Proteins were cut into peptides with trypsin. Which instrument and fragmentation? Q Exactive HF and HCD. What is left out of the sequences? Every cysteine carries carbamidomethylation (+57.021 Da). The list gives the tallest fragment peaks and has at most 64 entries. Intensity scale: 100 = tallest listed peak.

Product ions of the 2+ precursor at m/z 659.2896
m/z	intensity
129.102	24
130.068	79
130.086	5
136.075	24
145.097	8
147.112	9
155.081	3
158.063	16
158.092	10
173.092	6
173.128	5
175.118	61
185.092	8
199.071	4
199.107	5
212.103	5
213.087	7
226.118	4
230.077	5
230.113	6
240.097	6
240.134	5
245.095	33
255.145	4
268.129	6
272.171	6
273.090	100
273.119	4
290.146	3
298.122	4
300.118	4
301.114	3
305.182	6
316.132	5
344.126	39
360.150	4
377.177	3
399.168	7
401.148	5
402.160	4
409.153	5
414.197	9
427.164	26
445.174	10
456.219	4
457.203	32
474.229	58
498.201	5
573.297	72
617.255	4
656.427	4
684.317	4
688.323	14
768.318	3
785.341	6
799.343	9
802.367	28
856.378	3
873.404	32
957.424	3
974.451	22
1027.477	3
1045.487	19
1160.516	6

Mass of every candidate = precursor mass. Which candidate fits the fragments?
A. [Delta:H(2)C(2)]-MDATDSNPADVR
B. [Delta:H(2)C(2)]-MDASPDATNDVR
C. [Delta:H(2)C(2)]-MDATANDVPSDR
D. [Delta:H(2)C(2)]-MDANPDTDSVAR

Choice C ([Delta:H(2)C(2)]-MDATANDVPSDR).

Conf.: 0.90
What each peak is:
* 273.09 = b2+
* 130.07 = a1+
* 573.30 = y5+
* 175.12 = y1+
* 474.23 = y4+
* 344.13 = b3+
* 245.10 = a2+
* 873.40 = y8+
* 457.20 = y4-NH3+
* 802.37 = y7+
* 427.16 = b4-H2O+
* 974.45 = y9+
* 1045.49 = y10+
* 158.06 = b1+
* 688.32 = y6+
* 158.09 = y1-NH3+
* 445.17 = b4+
* 185.09 = internal PS
* 145.10 = internal AT-CO
* 173.09 = internal AT
* 1160.52 = y11+
* 785.34 = y7-NH3+
* 230.08 = internal ND
* 316.13 = a3+
* 498.20 = b5-H2O+
* 360.15 = y3-NH3+
* 456.22 = y4-H2O+
* 273.12 = y2-NH3+
* 402.16 = internal TAND
* 300.12 = internal PSD
* 301.11 = internal AND
* 155.08 = internal AT-H2O
* 957.42 = y9-NH3+
* 856.38 = y8-NH3+
* 377.18 = y3+
* 290.15 = y2+
* 1027.48 = y10-H2O+